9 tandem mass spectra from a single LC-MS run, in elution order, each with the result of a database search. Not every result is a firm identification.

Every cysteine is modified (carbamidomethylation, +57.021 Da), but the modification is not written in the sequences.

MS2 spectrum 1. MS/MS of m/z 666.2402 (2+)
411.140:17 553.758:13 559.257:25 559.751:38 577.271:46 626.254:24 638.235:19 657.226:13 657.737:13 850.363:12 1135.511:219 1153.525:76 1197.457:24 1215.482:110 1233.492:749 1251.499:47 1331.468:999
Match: RS(+79.97)STGS(+79.97)YEER
Certainty: 0.15
Not ruled out: RSS(+79.97)TGS(+79.97)YEER, probability 0.15; RS(+79.97)STGSY(+79.97)EER, probability 0.10; RSS(+79.97)TGSY(+79.97)EER, probability 0.10
The site of the modification is ambiguous.
Precursor neutral mass: 1330.466 Da
Fragment assignments for the first candidate: [(411.14, "b3"), (638.24, "b6-H3PO4"), (657.23, "parent-H2O++"), (1331.47, "parent")]

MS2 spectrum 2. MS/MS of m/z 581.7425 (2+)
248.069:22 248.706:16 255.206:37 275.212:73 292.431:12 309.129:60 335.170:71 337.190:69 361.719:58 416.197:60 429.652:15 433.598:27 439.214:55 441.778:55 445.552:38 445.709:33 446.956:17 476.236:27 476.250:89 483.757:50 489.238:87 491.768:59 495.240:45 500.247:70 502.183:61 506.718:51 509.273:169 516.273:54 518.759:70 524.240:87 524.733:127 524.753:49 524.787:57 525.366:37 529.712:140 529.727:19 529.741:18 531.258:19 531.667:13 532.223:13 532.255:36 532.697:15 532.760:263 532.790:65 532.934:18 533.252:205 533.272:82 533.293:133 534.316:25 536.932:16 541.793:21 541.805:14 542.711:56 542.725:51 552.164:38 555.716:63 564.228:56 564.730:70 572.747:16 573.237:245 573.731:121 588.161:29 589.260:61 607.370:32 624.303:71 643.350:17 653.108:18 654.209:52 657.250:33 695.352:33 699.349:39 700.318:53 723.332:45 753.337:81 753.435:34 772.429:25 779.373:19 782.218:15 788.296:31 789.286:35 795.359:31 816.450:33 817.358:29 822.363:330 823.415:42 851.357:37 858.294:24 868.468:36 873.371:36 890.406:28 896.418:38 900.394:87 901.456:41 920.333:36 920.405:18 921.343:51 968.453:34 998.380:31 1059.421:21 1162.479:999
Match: NKS(+79.97)EDGFGTK
Certainty: 0.99
Chemical formula: C45H72N13O21P
Intensity explained: 28%
Precursor neutral mass: 1161.470 Da
Fragment assignments: [(429.65, "b7++"), (509.27, "y5"), (624.30, "y6"), (654.21, "b5"), (753.34, "y7"), (822.36, "y8-H3PO4"), (858.29, "b7"), (920.33, "y8"), (1162.48, "parent")]

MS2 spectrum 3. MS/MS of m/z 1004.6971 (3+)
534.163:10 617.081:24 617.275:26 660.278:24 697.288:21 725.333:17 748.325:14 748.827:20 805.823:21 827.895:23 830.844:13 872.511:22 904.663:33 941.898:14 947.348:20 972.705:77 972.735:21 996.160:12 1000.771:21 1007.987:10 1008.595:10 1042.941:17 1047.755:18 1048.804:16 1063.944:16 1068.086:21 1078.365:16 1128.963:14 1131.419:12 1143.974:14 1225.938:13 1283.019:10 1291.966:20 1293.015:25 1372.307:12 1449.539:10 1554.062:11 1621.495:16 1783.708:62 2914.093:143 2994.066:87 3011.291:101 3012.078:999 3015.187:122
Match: GDEQS(+79.97)CEEDVSSDTCPKEEDTEEEK
Certainty: 0.90
Chemical formula: C112H175N30O61PS2
Intensity explained: 53%
Precursor neutral mass: 3011.069 Da
Fragment assignments: [(617.28, "y10++"), (697.29, "y11++"), (941.90, "y16++"), (947.35, "y23+++"), (1063.94, "y18++"), (1291.97, "y21++"), (1783.71, "y15"), (3012.08, "parent")]

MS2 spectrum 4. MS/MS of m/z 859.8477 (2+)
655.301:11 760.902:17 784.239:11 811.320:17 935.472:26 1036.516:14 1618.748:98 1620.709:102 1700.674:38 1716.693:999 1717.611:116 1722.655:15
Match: PCS(+79.97)EETPAIS(+79.97)PSKR
Certainty: 0.40
Not ruled out: PCS(+79.97)EETPAISPS(+79.97)KR, probability 0.15
The site of the modification is ambiguous.
Precursor neutral mass: 1717.681 Da
Fragment assignments for the first candidate: [(811.32, "y13++"), (935.47, "y8"), (1036.52, "y9")]

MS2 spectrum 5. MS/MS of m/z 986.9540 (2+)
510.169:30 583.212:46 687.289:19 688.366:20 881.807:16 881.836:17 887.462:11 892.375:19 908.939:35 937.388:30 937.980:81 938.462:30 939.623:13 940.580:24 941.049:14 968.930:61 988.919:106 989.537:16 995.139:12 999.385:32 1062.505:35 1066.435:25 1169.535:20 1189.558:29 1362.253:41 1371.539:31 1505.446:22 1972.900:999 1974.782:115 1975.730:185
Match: S(+79.97)AKSEESLSSQASGAGLQR
Certainty: 0.35
Not ruled out: SAKS(+79.97)EESLSSQASGAGLQR, probability 0.15; SAKSEESLSS(+79.97)QASGAGLQR, probability 0.05
The site of the modification is ambiguous.
Precursor neutral mass: 1971.893 Da
Fragment assignments for the first candidate: [(583.21, "b5"), (688.37, "y7"), (887.46, "y9"), (937.98, "parent-H3PO4++"), (999.39, "b9"), (1972.90, "parent")]

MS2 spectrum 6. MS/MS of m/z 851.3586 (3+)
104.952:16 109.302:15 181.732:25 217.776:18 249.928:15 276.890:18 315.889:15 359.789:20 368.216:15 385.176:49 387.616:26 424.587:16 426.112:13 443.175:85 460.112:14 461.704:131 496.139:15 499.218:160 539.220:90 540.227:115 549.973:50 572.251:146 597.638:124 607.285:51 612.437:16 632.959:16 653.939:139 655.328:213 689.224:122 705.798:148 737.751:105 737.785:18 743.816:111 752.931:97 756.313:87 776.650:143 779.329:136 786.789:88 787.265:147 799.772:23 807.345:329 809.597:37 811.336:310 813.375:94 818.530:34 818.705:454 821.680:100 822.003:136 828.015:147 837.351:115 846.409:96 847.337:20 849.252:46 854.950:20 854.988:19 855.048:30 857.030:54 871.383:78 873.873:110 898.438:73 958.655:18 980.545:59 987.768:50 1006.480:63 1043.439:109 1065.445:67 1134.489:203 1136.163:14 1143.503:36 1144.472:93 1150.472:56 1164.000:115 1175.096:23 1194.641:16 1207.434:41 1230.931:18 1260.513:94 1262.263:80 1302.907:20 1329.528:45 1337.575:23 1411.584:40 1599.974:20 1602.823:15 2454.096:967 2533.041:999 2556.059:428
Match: APSEEELHGDQTDFGQGSQS(+79.97)PQK
Certainty: 0.90
Chemical formula: C102H155N30O45P
Intensity explained: 18%
Precursor neutral mass: 2551.054 Da
Fragment assignments: [(385.18, "b4"), (539.22, "y4"), (572.25, "y10++"), (807.35, "b15++"), (811.34, "y7"), (818.71, "parent-H3PO4+++"), (871.38, "b16++"), (898.44, "y9-H3PO4"), (1065.45, "b10"), (1143.50, "y10")]

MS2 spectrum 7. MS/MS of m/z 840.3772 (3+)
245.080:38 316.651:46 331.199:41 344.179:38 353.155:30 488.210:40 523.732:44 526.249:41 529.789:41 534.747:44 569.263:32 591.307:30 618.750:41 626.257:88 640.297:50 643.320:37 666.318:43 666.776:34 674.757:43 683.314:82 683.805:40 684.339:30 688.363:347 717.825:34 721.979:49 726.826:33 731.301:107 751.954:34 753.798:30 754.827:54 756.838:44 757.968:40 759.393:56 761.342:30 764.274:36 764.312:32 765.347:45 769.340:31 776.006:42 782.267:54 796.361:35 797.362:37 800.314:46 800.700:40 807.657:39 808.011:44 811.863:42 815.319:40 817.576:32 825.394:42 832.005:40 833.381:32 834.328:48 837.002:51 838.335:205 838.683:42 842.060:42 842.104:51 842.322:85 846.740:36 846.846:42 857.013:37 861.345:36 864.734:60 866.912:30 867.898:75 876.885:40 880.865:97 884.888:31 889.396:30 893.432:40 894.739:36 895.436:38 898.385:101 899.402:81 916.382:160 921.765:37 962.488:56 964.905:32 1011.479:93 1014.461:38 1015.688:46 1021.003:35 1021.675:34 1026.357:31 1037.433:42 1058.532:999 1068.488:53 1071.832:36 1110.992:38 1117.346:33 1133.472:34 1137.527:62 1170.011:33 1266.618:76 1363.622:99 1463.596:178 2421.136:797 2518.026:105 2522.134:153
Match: ARGPEEEEIGS(+79.97)PEPMAAPASASQK
Certainty: 0.99
Chemical formula: C101H164N29O42PS
Intensity explained: 36%
Precursor neutral mass: 2518.110 Da
Fragment assignments: [(534.75, "b10++"), (569.26, "b11-H3PO4++"), (591.31, "y6"), (640.30, "b6"), (666.78, "b12++"), (688.36, "y7"), (731.30, "b13++"), (754.83, "y15++"), (759.39, "y8"), (769.34, "b7"), (796.36, "b15-H3PO4++"), (880.87, "b16++"), (898.39, "b8"), (916.38, "b17++"), (964.91, "b18++"), (1011.48, "b9"), (1058.53, "y11"), (1068.49, "b10"), (1137.53, "b11-H3PO4"), (1266.62, "y13-H2O"), (1363.62, "b13-H3PO4")]

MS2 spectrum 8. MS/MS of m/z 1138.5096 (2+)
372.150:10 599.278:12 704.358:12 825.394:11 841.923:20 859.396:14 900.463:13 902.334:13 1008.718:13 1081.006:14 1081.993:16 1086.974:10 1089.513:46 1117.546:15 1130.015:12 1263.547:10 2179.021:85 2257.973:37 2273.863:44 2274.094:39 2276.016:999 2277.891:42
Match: DQQNLPYGVTPAS(+79.97)PSGHSQGR
Certainty: 0.65
Not ruled out: DQQNLPYGVT(+79.97)PASPSGHSQGR, probability 0.20
The site of the modification is ambiguous.
Precursor neutral mass: 2275.005 Da
Fragment assignments for the first candidate: [(372.15, "b3"), (599.28, "b5"), (825.39, "y8"), (859.40, "b7"), (1089.51, "parent-H3PO4++"), (2276.02, "parent")]

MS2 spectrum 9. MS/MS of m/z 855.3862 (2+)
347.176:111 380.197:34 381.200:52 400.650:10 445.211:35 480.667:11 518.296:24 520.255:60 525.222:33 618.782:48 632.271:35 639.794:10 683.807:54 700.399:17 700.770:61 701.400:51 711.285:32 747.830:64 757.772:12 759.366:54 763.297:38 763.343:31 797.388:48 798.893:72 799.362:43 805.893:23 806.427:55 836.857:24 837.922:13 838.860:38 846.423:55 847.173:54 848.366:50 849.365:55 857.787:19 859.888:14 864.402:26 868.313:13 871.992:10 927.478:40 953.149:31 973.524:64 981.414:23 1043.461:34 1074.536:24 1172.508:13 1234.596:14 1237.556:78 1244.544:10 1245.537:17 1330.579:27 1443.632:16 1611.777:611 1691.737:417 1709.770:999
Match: EHISAENMS(+79.97)LETLR
Certainty: 0.90
Chemical formula: C67H113N20O28PS
Intensity explained: 33%
Precursor neutral mass: 1708.758 Da
Fragment assignments: [(380.20, "b3"), (518.30, "y4"), (520.26, "b5-H2O"), (700.40, "y6-H3PO4"), (763.34, "b7-H2O"), (981.41, "b9-H3PO4"), (1043.46, "y8"), (1074.54, "y9-H3PO4"), (1172.51, "y9"), (1330.58, "y11"), (1709.77, "parent")]

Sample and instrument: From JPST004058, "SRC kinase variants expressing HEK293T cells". The analysed material came from Homo sapiens. Conditions of this sample: strain: HEK293T; material: cell lysate; extract: TiO2 phosphopeptide enrichment; genotype: GFP only (control). Cleavage enzyme: trypsin.